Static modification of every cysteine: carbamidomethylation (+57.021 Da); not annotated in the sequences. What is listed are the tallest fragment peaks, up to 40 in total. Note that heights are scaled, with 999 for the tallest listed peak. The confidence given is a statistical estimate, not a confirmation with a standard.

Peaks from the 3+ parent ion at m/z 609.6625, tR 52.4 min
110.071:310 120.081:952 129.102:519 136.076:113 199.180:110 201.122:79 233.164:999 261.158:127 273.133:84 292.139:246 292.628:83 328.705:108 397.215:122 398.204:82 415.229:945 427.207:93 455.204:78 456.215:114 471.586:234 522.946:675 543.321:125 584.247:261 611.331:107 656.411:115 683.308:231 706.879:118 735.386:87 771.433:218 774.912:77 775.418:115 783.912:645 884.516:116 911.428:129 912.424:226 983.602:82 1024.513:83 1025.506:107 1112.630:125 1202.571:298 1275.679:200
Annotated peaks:
543.321,y5
656.411,y6 +L
328.705,y6++
771.433,y7 +D
884.516,y8 +L
1112.630,y10 +EV
1275.679,y11 +Y
735.386,y13++ +GH
783.912,y14++ +P
522.946,y14+++
261.158,b2 +FL
415.229,b4 +PG
706.879,b12++
129.102,y1-H2O
398.204,y4-NH3
774.912,y14-H2O++
397.215,b4-H2O
233.164,a2
292.139,PGH internal
455.204,PGHY internal
584.247,PGHYE internal
683.308,PGHYEV internal
110.071,imm H
120.081,imm F
136.076,imm Y
775.418,y14-H2O++ iso1
Call: FLPGHYEVLDLKPNGK, probability 0.99
Modified residues: none
Chemical formula: C86H131N21O23
Explained intensity: 81%
Bonds covered: 10 of 15
Source protein: Asparagine synthetase [glutamine-hydrolyzing] (ASNS, P08243)
Location: 180-195
Stretches of unproven order: F1-L2, E7-V8, P13-K16

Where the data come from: The material is from Homo sapiens. Fragmented using HCD.